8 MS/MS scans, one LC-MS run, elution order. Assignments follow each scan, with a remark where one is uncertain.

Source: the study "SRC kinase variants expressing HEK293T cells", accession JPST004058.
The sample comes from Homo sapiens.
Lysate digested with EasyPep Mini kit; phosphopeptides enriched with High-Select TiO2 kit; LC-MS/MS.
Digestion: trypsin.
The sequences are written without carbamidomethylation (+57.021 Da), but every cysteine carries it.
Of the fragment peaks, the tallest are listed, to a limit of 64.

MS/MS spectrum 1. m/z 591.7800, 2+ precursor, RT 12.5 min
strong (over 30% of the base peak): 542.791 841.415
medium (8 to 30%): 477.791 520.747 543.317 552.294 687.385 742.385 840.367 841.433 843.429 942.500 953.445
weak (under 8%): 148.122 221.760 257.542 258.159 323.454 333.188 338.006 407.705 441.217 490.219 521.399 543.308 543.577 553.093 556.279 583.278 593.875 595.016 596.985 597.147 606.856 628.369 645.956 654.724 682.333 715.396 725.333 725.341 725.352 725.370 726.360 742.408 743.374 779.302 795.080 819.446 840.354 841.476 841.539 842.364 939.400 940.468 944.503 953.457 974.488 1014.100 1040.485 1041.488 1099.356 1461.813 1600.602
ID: AASLDTRGS(+79.97)PK [90%]; AASLDT(+79.97)RGSPK [10%]
Positional isomers that this scan does not fully resolve.
Modified residues: phosphorylation on S9
Monoisotopic mass: 1181.5442 Da
Explained intensity: 48%
Neutral mass: 1181.545 Da
Annotated peaks under the best match: 258.16: internal TR, 520.75: y9(2+), 542.79: p-H3PO4(2+), 725.33: y6, 742.39: y7-H3PO4, 840.37: y7, 841.42: b9-H3PO4, 939.40: b9, 942.50: y9-H3PO4, 953.45: y8, 1040.49: y9

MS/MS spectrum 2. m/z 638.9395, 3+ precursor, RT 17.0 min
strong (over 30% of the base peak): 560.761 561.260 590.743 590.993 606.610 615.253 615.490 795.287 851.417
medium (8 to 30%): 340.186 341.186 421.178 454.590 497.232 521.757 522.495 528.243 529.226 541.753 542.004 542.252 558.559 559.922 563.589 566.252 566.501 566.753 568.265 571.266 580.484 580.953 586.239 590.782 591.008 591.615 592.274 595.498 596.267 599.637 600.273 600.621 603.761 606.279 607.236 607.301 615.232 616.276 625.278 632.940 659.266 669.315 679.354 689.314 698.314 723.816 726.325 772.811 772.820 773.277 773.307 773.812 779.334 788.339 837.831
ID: AGLES(+79.97)GAEPGDGDSDTTKK [90%]
Modified residues: phosphorylation on S5
Monoisotopic mass: 1913.7892 Da
Explained intensity: 33%
Neutral mass: 1913.797 Da
Annotated peaks: 340.19: y6(2+), 497.23: b6-H3PO4, 558.56: y16(3+), 560.76: y11(2+), 568.27: b7-H3PO4, 606.28: p-H3PO4(3+), 606.61: p-H3PO4(3+) M+1, 616.28: y12-H2O(2+), 625.28: y12(2+), 632.94: p-H2O(3+), 679.35: y6, 689.31: y14(2+), 723.82: y15-H3PO4(2+), 772.81: y15(2+), 773.31: y15(2+) M+1, 773.81: y15(2+) M+2, 788.34: y16-H3PO4(2+), 795.29: b8, 851.42: y8

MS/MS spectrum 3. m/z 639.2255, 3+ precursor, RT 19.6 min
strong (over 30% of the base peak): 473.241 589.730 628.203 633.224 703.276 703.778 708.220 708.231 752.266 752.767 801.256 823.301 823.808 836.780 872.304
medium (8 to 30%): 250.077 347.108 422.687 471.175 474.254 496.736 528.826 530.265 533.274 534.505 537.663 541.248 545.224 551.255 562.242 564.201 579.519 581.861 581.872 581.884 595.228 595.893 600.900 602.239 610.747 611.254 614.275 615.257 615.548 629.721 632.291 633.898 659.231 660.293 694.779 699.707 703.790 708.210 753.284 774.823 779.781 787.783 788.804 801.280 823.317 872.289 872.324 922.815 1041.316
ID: ATAAWCTDS(+79.97)GS(+79.97)DDSRR [55%]; ATAAWCTDS(+79.97)GSDDS(+79.97)RR [25%]; ATAAWCTDSGS(+79.97)DDS(+79.97)RR [15%]
Positional isomers that this scan does not fully resolve.
Neutral mass: 1914.655 Da
Annotated peaks under the best match: 471.18: y8-H3PO4(2+), 533.27: y4, 581.86: y14(3+), 615.55: y15(3+), 628.20: y10(2+), 633.22: p-H2O(3+), 659.23: y11-H3PO4(2+), 699.71: y11-NH3(2+), 708.22: y11(2+), 752.27: y12-H3PO4(2+), 752.77: y12-H3PO4(2+) M+1, 787.78: y13-H3PO4(2+), 801.26: y12(2+), 823.30: y14-H3PO4(2+), 823.81: y14-H3PO4(2+) M+1, 836.78: y13(2+), 872.29: y14(2+), 872.32: y7, 922.82: y15(2+)

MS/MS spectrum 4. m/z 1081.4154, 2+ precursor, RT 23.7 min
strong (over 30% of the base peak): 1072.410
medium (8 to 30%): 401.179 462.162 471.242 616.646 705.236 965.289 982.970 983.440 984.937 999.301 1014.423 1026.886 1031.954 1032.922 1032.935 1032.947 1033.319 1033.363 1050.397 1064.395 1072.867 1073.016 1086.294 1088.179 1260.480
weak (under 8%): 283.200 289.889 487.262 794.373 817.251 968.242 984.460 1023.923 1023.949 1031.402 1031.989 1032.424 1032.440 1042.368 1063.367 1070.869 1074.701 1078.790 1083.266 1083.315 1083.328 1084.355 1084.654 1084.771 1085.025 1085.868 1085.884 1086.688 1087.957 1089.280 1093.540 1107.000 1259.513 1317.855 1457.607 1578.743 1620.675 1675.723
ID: ERDHS(+79.97)PTPSVFNS(+79.97)DEER [35%]; ERDHS(+79.97)PTPS(+79.97)VFNSDEER [10%]; ERDHS(+79.97)PT(+79.97)PSVFNSDEER [10%]; other [45%]
Positional isomers that this scan does not fully resolve.
Neutral mass: 2160.816 Da
Annotated peaks under the best match: 401.18: b3, 705.24: b5, 1032.42: p-H3PO4(2+), 1072.41: p-H2O(2+), 1259.51: y10, 1457.61: y12

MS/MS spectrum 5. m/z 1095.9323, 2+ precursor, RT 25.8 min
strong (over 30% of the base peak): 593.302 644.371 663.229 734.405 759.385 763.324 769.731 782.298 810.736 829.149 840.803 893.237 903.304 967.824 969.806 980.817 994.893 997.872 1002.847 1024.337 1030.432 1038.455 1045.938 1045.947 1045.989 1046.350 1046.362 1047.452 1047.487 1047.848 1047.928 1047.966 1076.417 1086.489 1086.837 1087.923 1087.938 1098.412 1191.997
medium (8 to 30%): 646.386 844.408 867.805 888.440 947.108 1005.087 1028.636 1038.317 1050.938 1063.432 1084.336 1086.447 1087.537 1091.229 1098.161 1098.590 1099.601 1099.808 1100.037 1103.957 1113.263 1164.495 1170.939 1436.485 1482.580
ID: KTSSDDES(+79.97)EEDEDDLLQR [45%]; KTSS(+79.97)DDESEEDEDDLLQR [5%]; other [50%]
Positional isomers that this scan does not fully resolve.
Neutral mass: 2189.850 Da
Annotated peaks under the best match: 644.37: y5, 759.39: y6, 763.32: b7, 888.44: y7

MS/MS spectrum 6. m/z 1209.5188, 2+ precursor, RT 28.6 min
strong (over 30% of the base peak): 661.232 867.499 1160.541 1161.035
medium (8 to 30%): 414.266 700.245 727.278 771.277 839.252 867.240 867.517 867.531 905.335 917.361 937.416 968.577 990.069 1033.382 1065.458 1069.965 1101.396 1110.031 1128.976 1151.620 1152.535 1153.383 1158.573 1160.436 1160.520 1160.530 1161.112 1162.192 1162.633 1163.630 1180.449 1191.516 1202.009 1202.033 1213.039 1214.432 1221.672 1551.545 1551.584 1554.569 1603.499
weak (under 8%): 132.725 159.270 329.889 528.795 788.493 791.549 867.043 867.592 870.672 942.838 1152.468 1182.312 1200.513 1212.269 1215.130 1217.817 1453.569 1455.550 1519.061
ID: DEEQSEADAGS(+79.97)GPPTPGPTTLGPK [25%]; DEEQS(+79.97)EADAGSGPPTPGPTTLGPK [25%]; DEEQSEADAGSGPPT(+79.97)PGPTTLGPK [5%]; other [45%]
Positional isomers that this scan does not fully resolve.
Neutral mass: 2417.023 Da
Annotated peaks under the best match: 414.27: y4, 700.25: b6-H2O, 771.28: b7-H2O, 867.50: y9, 1101.40: b11-H3PO4, 1160.53: p-H3PO4(2+), 1162.63: y12, 1163.63: y12 M+1, 1200.51: p-H2O(2+), 1453.57: b15-H3PO4, 1551.55: b15

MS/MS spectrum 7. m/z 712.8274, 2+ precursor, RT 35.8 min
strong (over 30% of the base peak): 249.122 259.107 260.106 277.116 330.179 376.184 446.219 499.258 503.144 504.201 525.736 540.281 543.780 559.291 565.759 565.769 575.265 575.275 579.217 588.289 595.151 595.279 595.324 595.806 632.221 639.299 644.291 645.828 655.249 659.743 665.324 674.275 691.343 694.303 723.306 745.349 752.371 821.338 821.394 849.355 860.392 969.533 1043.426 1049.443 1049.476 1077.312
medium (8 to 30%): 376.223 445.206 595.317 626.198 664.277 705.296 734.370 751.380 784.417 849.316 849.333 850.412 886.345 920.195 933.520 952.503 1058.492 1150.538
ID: EFVSISS(+79.97)PAHVAT [65%]; EFVSIS(+79.97)SPAHVAT [25%]
Positional isomers that this scan does not fully resolve.
Neutral mass: 1423.640 Da
Annotated peaks under the best match: 249.12: a2, 259.11: b2-H2O, 277.12: b2, 376.18: b3, 445.21: b4-H2O, 565.77: y11-H2O(2+), 595.32: y6, 639.30: y12-H2O(2+), 644.29: b12-H2O(2+), 751.38: y8-H3PO4, 849.36: y8, 1049.48: y10

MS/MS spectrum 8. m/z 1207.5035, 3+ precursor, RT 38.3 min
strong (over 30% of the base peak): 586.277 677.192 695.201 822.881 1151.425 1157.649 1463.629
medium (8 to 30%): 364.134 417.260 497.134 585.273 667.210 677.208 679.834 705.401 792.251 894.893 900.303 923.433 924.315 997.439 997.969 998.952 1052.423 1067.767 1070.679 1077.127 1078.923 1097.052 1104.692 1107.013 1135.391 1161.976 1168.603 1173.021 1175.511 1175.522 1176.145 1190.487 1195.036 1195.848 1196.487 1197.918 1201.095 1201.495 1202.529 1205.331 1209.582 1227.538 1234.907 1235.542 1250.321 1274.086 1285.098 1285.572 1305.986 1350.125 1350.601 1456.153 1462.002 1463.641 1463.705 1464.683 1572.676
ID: (-17.03)-QGSGS(+79.97)SQPMEVQEGYGFGSGDDPYSSAEPHVSGVK [35%]; (-17.03)-QGS(+79.97)GSSQPMEVQEGYGFGSGDDPYSSAEPHVSGVK [15%]; (-17.03)-QGSGSS(+79.97)QPMEVQEGYGFGSGDDPYSSAEPHVSGVK [5%]; other [45%]
Positional isomers that this scan does not fully resolve.
Neutral mass: 3619.489 Da
Annotated peaks under the best match: 585.27: internal PMEVQ, 667.21: a7, 677.19: b7-H2O, 695.20: b7, 705.40: y7-H2O, 792.25: b8, 822.88: y16(2+), 894.89: y18(2+), 1107.01: y22(2+), 1151.43: b11, 1201.50: p-H2O(3+), 1235.54: y24(2+), 1285.10: y25(2+), 1463.64: y28(2+)